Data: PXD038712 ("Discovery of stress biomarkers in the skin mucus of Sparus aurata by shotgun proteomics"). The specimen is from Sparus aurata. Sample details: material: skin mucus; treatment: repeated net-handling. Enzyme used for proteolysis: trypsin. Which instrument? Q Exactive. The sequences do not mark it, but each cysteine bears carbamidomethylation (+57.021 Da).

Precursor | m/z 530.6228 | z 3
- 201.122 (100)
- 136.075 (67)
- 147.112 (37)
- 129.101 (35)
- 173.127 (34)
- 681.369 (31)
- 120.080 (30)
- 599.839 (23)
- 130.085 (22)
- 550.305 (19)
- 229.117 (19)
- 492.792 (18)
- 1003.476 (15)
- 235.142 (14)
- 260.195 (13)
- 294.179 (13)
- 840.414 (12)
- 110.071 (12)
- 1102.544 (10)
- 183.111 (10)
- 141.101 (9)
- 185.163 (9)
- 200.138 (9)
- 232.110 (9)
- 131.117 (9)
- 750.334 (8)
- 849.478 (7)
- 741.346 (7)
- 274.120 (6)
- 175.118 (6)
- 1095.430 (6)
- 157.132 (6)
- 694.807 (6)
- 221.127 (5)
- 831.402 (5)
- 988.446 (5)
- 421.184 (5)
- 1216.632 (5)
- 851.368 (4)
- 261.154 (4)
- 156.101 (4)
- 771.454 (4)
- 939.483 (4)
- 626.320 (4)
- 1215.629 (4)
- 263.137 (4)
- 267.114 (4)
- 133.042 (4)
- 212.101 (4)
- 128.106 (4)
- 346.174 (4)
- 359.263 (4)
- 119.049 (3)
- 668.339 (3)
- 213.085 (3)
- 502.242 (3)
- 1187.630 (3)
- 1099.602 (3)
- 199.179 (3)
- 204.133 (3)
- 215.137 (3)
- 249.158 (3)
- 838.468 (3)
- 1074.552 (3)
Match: DLYVDGRPSVEVLK, firm
Mods: none
Elemental formula: C71H116N18O23
Error: +0.3 ppm
Matched intensity: 59%
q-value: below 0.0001
Precursor neutral mass: 1588.847 Da
Stretches of unproven order: D1-L2, G6-R7, P8-S9
Fragment matches:
  201.12 a2
  136.08 Imm-Y
  147.11 y1
  129.10 y1-H2O
  681.37 y12 2+
  599.84 y11 2+
  130.09 y1-NH3
  550.31 y10 2+
  229.12 b2
  492.79 y9 2+
  1003.48 b9
  235.14 internal YV-CO
  260.20 y2
  1102.54 b10
  771.45 y7
  263.14 internal YV
  359.26 y3
  502.24 b9 2+
  1099.60 y10
  1074.55 a10